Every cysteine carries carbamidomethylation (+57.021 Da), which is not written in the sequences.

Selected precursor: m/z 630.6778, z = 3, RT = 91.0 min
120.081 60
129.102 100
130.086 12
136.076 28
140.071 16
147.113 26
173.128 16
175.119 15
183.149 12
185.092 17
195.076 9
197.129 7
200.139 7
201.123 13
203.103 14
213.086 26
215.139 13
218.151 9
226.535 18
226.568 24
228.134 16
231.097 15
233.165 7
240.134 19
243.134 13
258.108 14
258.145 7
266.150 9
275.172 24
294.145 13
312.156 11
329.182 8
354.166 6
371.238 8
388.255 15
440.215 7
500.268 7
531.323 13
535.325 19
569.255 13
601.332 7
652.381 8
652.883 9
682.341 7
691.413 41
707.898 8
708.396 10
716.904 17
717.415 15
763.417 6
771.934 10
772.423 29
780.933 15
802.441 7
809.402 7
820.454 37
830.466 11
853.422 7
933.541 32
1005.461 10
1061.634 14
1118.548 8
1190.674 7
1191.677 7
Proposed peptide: ETVQELEKLEGVFLGAK - 0.99
Mods: none; Theoretical neutral mass: 1889.0146 Da; Share of listed intensity explained: 72%; Backbone bonds with an ion: 14 of 16; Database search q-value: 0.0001; From protein: CRISPR-associated protein, Cmr3 family (Ferpe_1535, H9UDL0); Species: Fervidobacterium pennivorans
Fragment matches: 129.102: y1-H2O, 120.081: imm F, 691.413: y7, 820.454: y8, 933.541: y9, 772.423: y14-NH3++, 147.113: y1, 213.086: b2-H2O, 275.172: y3, 535.325: y5, 716.904: y13++, 228.134: VQ internal, 780.933: y14++, 388.255: y4, 231.097: b2, 203.103: a2, 258.108: QE internal, 1061.634: y10, 531.323: y10++, 215.139: EL-CO internal, 243.134: EL internal, 569.255: b5-H2O, 201.123: y2-NH3, 130.086: y1-NH3, 312.156: b3-H2O, 830.466: y15++, 708.396: y13-NH3++, 771.934: y14-H2O++, 652.883: y12++ M+1, 218.151: y2, 329.182: TVQ internal, 707.898: y13-H2O++, 652.381: y12++, 802.441: y8-H2O, 258.145: y3-NH3, 440.215: b4-H2O, 200.139: y2-H2O, 682.341: b6-H2O, 500.268: ELEK internal, 1191.677: y11 M+1, 1190.674: y11

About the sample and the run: The biological source of the sample is Fervidobacterium pennivorans DSM 9078. Recorded for this sample: strain: DSM 9078; genome: CP003260. enzyme=trypsin. Measurements were performed with Orbitrap Exploris 480 as the instrument.